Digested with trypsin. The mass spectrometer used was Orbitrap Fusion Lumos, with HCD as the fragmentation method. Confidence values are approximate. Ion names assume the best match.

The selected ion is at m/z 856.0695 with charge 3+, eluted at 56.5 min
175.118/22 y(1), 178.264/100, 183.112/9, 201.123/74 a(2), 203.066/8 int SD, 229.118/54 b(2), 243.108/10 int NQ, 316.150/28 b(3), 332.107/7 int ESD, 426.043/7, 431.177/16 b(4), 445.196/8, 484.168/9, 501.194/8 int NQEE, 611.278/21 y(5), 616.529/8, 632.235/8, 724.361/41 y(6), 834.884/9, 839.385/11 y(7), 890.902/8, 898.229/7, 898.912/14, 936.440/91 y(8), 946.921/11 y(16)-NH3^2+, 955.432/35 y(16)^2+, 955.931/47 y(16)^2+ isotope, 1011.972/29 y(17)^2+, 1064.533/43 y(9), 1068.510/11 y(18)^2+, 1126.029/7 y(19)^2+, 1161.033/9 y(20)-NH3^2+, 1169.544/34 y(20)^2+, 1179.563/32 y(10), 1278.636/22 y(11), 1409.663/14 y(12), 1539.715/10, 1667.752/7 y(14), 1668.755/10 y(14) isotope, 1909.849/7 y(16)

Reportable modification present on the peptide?
Modifications to report: none.

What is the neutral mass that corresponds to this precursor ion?
Neutral mass: 2565.187 Da; formula: (m/z − 1.00728) × 3.

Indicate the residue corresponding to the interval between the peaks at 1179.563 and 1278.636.
The match is valine (V): gap 99.073, residue mass 99.068.

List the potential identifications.
VESDLLNQEEMVDKPDIGSYER 99%